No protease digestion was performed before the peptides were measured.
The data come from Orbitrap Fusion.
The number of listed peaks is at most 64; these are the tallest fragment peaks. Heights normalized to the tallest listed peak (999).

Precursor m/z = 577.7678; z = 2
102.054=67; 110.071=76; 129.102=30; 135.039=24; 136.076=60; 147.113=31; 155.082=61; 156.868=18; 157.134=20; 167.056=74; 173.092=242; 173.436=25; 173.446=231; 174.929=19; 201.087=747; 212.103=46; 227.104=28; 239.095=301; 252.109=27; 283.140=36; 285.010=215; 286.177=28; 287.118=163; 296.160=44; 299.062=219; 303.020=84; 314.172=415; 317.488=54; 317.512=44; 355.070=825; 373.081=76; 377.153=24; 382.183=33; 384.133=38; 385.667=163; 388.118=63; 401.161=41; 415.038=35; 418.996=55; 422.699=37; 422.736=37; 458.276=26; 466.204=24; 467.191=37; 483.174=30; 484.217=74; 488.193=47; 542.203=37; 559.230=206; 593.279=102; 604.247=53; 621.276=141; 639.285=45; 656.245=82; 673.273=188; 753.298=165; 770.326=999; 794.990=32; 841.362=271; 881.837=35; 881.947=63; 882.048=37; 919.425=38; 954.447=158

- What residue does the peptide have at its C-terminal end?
  M, that is, methionine.

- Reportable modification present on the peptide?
  No, none.

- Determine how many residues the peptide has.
  It contains 11 residues.

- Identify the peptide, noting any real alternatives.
    AELAPNASNHM [99%]

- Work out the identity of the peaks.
  m/z 102.054: imm(E)
m/z 110.071: imm(H)
m/z 173.092: a2
m/z 201.087: b2
m/z 212.103: int(PN)
m/z 252.109: int(NH)
m/z 283.140: int(APN)
m/z 286.177: a3
m/z 287.118: y2
m/z 296.160: b3-H2O
m/z 314.172: b3
m/z 377.153: y7-NH3++
m/z 384.133: y3-NH3
m/z 385.667: y7++
m/z 401.161: y3
m/z 484.217: int(PNASN)
m/z 488.193: y4
m/z 542.203: y5-NH3
m/z 559.230: y5
m/z 621.276: int(PNASNH)
m/z 656.245: y6-NH3
m/z 673.273: y6
m/z 753.298: y7-NH3
m/z 770.326: y7
m/z 841.362: y8
m/z 954.447: y9

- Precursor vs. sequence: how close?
  The computed m/z is 577.7666; the error is therefore +2.1 ppm.

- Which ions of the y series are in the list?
  y2, y3, y4, y5, y6, y7, y8 and y9.